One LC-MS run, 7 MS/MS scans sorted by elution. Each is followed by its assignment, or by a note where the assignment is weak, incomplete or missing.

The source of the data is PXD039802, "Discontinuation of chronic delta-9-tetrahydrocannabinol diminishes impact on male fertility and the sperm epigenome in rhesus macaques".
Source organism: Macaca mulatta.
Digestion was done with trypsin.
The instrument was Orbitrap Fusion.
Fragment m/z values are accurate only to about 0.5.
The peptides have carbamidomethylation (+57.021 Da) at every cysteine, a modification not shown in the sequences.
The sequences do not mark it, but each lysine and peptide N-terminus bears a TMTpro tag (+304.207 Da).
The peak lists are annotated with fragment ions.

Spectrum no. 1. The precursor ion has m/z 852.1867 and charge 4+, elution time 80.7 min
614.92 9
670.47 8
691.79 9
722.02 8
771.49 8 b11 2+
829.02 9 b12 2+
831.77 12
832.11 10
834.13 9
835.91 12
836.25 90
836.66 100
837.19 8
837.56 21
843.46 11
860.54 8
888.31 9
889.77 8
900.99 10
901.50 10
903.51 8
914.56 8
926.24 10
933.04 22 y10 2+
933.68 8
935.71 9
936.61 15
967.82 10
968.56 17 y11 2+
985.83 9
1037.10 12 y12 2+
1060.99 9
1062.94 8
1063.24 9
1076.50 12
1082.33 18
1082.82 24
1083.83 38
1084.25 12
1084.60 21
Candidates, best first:
- AFNAETFTFHADM(+15.99)CTLSEKEK: 90%
Calculated mass: 3404.7202 Da; Explained intensity: 11%; Cleavages seen: 4 of 20; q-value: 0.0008; Observed mass: 3404.718 Da

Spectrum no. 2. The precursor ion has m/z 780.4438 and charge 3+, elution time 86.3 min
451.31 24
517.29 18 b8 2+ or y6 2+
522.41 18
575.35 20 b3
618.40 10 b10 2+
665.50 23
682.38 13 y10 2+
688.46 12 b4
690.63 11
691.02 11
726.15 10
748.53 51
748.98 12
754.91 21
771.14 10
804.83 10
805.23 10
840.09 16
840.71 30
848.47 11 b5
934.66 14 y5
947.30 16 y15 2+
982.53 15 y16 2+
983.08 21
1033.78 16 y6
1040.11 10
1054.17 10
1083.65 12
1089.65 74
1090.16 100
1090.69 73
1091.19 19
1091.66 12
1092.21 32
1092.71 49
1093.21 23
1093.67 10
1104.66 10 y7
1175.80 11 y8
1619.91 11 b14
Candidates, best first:
- AAQLCGAGMAAVVDKIR: 90%
Calculated mass: 2338.3110 Da; Explained intensity: 20%; Cleavages seen: 11 of 16; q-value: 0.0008; Observed mass: 2338.310 Da

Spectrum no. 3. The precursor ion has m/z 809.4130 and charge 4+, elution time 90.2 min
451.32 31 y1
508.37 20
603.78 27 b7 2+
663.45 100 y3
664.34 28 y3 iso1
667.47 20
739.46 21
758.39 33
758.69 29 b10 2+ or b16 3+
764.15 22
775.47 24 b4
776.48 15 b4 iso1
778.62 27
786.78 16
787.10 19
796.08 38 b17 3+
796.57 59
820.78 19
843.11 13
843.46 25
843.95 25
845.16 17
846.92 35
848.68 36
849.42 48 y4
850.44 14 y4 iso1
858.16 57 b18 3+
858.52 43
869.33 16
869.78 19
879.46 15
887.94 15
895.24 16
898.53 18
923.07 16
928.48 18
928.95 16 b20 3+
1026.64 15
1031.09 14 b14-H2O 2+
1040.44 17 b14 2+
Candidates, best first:
- IQNDCRDPPDYWTIHGLWPDK: 90%
Calculated mass: 3233.6213 Da; Explained intensity: 44%; Cleavages seen: 6 of 20; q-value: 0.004; Observed mass: 3233.623 Da

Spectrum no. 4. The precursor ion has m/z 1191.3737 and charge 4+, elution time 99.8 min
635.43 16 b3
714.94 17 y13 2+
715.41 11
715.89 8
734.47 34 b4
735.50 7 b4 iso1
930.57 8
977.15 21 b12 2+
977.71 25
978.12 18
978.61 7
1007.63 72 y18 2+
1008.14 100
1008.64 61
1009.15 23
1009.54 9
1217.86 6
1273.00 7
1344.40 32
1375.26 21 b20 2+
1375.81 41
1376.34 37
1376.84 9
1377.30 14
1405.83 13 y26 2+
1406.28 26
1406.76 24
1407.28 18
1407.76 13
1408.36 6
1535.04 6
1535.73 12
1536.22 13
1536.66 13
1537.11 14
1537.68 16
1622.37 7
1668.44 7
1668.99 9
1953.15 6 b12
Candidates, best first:
- CGLVPVLAENYKPQQSSGPDPNCVDRPVEGYLAVAVVR: 60%
Observed mass: 4761.466 Da

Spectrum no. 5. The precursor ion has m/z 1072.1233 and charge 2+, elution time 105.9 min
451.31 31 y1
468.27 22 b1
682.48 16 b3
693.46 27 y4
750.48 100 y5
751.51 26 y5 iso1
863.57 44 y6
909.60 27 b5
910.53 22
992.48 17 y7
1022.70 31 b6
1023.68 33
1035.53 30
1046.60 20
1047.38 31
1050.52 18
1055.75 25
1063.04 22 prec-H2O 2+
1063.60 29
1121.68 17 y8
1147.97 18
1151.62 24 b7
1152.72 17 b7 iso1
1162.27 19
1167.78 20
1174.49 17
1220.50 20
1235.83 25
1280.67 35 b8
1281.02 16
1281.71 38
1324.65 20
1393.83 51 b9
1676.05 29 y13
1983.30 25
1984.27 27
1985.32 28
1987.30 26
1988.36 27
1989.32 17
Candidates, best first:
- YTLNILEEIGGGQK: 99%
Calculated mass: 2142.2182 Da; Explained intensity: 49%; Cleavages seen: 9 of 13; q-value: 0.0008; Observed mass: 2142.232 Da

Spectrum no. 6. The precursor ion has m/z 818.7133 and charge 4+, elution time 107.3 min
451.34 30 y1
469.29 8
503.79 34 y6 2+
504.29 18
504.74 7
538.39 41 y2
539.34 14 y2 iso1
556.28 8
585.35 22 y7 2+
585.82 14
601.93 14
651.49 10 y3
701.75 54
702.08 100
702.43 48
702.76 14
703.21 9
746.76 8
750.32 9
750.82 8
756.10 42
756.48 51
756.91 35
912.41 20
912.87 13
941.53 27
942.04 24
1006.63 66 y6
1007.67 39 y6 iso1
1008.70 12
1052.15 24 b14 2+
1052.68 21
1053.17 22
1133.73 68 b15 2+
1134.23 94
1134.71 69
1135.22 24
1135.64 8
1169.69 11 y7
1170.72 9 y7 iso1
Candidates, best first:
- LAPGTIVEVWKDNAYPEELSK: 90%
Calculated mass: 3270.8322 Da; Explained intensity: 32%; Cleavages seen: 5 of 20; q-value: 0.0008; Observed mass: 3270.824 Da

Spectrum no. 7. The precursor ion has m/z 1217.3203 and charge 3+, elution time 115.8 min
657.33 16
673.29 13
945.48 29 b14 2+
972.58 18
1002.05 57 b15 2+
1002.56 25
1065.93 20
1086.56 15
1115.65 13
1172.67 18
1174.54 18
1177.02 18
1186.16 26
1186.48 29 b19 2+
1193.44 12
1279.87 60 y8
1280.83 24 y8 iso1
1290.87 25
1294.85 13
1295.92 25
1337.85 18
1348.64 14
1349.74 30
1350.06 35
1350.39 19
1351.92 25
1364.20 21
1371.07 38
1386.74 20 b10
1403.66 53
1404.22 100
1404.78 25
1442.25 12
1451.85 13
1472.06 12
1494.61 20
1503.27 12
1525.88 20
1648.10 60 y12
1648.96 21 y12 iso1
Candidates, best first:
- HLEGMSDQAIM(+15.99)ELNLPTGIPIVYELNK: 40%
- HLEGM(+15.99)SDQAIMELNLPTGIPIVYELNK: 20%
Observed mass: 3648.939 Da